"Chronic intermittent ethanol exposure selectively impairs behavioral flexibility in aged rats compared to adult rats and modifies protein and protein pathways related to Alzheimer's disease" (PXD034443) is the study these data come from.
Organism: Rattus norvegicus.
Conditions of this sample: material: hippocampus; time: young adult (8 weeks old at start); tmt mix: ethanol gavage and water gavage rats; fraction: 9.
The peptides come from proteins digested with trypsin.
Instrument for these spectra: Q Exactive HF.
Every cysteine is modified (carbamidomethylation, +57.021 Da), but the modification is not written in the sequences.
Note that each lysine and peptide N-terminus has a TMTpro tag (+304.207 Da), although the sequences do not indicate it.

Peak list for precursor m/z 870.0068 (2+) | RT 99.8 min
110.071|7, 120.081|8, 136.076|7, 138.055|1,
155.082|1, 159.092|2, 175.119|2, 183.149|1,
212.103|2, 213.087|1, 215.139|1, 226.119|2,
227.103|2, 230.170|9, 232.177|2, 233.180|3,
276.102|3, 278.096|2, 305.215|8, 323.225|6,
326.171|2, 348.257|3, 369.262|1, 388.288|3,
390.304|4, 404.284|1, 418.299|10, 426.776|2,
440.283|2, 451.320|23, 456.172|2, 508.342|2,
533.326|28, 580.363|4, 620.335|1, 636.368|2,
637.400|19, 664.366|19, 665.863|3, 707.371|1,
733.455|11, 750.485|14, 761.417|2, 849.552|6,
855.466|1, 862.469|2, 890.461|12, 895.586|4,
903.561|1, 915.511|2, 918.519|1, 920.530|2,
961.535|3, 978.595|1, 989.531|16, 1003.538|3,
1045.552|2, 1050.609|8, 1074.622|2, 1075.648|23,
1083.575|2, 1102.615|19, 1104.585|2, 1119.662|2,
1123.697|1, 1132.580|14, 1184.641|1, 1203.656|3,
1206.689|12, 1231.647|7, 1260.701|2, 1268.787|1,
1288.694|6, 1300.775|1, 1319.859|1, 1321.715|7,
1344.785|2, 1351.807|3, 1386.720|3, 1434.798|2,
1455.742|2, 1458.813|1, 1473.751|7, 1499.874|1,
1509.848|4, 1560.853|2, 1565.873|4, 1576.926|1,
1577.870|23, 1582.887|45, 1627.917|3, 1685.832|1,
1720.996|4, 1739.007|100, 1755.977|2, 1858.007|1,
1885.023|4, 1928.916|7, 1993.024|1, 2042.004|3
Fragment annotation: y1 +K at 451.320, y2 +W at 637.400, y3 +L at 750.485, y4 +V at 849.552, y5 +E at 978.595, y6 +P at 1075.648, y7 +M at 1206.689, y8 +D at 1321.715, b1 +L at 418.299, b2 +D at 533.326, b3 +M at 664.366, b4 +P at 761.417, b5 +E at 890.461, b6 +V at 989.531, b7 +L at 1102.615, b8 +W at 1288.694, y3-NH3 at 733.455, a1 at 390.304, a3 at 636.368, a5 at 862.469, a6 at 961.535, a7 at 1074.622, a8 at 1260.701, p at 1739.007, internal PEV at 326.171, imm(W) at 159.092, intact tag at 305.215
Likeliest peptide: LDMPEVLWK
Match probability: 99%
Mods: only the fixed ones
Chemical formula: C69[13C]14H133N13[15N]4O20S
Matched intensity: 57%
Bonds covered: 8 of 8
Observed mass: 1737.999 Da